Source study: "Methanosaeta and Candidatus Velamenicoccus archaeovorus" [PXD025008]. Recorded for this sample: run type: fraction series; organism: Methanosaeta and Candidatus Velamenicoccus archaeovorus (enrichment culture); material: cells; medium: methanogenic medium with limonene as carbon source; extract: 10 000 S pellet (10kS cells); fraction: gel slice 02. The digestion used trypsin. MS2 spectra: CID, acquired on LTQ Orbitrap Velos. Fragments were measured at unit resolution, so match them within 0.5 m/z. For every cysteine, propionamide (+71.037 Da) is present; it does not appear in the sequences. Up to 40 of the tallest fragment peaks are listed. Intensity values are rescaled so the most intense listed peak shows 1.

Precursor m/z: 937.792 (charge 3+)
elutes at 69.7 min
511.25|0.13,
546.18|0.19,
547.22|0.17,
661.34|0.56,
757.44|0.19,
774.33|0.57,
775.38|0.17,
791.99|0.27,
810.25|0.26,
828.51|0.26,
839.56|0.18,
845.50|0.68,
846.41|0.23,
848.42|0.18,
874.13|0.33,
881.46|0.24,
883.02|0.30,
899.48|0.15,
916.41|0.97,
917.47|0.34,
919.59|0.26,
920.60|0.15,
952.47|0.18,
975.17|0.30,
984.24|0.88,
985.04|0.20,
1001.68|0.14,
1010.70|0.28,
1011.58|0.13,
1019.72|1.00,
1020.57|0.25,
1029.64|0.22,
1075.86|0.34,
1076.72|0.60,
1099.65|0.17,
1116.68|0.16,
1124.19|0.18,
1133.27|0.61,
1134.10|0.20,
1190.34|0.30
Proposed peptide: TVTSGTPLAM(ox)EEGYELSIAAIDIDGNK (probable)
Molecular formula: C120H195N29O46S
Monoisotopic mass: 2810.3532 Da
Cleavages seen: 12 of 26
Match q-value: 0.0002
Residues the ladder does not order: T1-T6, P7-L8, M10-E15, D24-K27
Assigned peaks:
- y5, 546.18
- y6, 661.34
- b8, 757.44
- y7, 774.33
- y7 13C, 775.38
- b15++, 791.99
- b9, 828.51
- b16-H2O++, 839.56
- y8, 845.50
- y8 13C, 846.41
- b16++, 848.42
- b17-H2O++, 883.02
- y9-NH3, 899.48
- y9, 916.41
- y9 13C, 917.47
- b19-H2O++, 975.17
- b19++, 984.24
- b20-H2O++, 1010.70
- b20++, 1019.72
- y10, 1029.64
- y11-NH3, 1099.65
- y11, 1116.68
- y21++, 1133.27
- b23++, 1190.34